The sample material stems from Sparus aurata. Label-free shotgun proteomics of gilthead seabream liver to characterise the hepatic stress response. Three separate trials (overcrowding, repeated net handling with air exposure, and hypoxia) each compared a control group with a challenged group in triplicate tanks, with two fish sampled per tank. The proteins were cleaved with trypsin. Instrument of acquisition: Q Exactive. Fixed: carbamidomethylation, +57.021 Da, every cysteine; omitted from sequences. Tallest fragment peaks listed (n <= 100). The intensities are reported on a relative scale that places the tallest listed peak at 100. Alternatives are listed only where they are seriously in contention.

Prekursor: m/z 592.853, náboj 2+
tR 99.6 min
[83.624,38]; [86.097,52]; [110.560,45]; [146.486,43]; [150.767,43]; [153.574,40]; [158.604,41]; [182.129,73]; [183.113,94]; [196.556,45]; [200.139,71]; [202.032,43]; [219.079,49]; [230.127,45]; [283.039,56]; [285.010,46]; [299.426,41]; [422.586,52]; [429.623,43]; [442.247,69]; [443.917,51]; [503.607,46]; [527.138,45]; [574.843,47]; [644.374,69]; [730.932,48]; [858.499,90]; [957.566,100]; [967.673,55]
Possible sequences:
1. QVVTLLNELR	high, 90%
Modifications: none | Calculated monoisotopic mass: 1183.6925 Da | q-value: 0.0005 | Taxon: Sparus aurata | Order taken from the database: Q1-V2, T4-L5, L6-R10
Identified fragments: immonium L/I 86.097, a2 200.139, y5 644.374, y7 858.499, y8 957.566